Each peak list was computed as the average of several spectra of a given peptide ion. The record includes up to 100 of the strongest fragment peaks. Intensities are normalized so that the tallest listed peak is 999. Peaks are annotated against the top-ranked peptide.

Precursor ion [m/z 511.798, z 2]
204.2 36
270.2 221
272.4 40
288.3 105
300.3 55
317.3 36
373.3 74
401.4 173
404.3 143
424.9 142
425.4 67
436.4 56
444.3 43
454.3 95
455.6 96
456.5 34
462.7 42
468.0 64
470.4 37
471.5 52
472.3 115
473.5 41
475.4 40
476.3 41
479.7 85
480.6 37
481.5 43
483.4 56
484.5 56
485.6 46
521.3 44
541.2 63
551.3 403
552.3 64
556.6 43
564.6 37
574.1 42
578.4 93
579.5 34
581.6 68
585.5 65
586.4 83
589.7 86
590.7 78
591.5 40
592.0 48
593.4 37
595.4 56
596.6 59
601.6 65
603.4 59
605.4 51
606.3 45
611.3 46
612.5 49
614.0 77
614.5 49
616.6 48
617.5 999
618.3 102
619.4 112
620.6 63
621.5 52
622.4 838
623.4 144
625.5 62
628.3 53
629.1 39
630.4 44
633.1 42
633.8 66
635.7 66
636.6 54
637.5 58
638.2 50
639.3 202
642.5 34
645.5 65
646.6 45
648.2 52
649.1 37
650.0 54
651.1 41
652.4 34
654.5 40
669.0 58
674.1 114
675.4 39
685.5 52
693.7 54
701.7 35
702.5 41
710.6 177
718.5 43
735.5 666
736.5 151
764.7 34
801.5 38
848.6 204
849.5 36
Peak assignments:
204.2	y2
270.2	b3-H2O
288.3	b3
317.3	y3
373.3	a4
401.4	b4
404.3	y4
424.9	y8²⁺
454.3	b5-H2O
472.3	b5
551.3	y5
552.3	y5+i
605.4	y6-NH3
619.4	b6
622.4	y6
623.4	y6+i
718.5	y7-NH3
735.5	y7
736.5	y7+i
801.5	b8-H2O
848.6	y8
849.5	y8+i
Peptide matches: {"SSIIAFSIGK": "99%"}
Theoretical neutral mass: 1021.5808 Da
Backbone bonds with an ion: 7 of 9
From protein: Aspartyl aminopeptidase 1 (ape4, O36014)
Organism: Schizosaccharomyces pombe
Order not fixed by the main ion series: G9-K10

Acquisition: Taxonomy: Schizosaccharomyces pombe. Fragmentation used: CID. Low-resolution MS/MS; allow 0.5 m/z on fragment masses.